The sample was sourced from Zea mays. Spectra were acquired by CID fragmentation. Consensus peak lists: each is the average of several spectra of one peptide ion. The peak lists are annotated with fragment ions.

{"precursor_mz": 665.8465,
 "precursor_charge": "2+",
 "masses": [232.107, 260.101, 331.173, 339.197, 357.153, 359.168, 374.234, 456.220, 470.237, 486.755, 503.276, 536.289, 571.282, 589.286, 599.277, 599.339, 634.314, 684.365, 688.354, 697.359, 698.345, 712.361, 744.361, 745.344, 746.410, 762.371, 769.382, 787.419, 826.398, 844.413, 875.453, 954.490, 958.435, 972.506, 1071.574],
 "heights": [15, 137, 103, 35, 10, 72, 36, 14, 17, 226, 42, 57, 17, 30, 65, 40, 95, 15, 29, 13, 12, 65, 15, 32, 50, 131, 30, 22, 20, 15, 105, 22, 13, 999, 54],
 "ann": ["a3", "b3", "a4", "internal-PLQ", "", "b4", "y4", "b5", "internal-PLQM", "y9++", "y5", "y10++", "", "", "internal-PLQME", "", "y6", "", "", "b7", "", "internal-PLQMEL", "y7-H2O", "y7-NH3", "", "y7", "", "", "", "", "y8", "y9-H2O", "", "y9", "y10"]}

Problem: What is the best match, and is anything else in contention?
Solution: AGMVPLQMELGGK - 0.99

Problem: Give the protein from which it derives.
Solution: NADP-dependent glyceraldehyde-3-phosphate dehydrogenase (GPN1, Q43272), residues 258 to 270.

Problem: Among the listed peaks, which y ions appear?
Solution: y4, y5, y6, y7, y8, y9 and y10.

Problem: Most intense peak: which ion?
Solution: The annotation at m/z 972.506 is y9, which stands for the last 9 residues (PLQMELGGK), charge 1+.